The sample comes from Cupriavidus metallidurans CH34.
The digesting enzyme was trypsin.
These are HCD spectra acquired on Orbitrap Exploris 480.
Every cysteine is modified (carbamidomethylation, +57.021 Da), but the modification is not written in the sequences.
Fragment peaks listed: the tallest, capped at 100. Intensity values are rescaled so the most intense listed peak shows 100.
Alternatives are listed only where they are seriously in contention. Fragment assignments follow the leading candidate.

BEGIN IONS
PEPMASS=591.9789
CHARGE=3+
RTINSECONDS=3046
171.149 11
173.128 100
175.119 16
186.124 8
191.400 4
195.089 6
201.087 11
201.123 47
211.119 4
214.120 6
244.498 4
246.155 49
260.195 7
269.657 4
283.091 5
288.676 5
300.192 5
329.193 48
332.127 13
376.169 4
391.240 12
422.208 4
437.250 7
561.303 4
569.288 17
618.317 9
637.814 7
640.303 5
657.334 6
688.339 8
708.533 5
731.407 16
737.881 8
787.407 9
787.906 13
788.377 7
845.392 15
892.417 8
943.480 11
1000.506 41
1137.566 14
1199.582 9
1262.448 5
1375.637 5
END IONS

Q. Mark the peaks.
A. {"y1 +R": 175.119, "y2 +A": 246.155, "y5 +SLD": 561.303, "y6 +G": 618.317, "y7 +L": 731.407, "y9 +PD": 943.480, "y10 +G": 1000.506, "y11 +H": 1137.566, "y11++": 569.288, "y12++ +H": 637.814, "y13++ +T": 688.339, "y14++ +V": 737.881, "y15++ +V": 787.407, "b2 +TV": 201.123, "b3 +V": 300.192, "a2": 173.128, "internal-HG": 195.089, "internal-VVTH": 437.250, "y15++ isotope": 787.906}

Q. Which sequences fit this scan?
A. TVVVTHHGPDLGSLDAR
Chance of being right: 99%
Could also be: n/a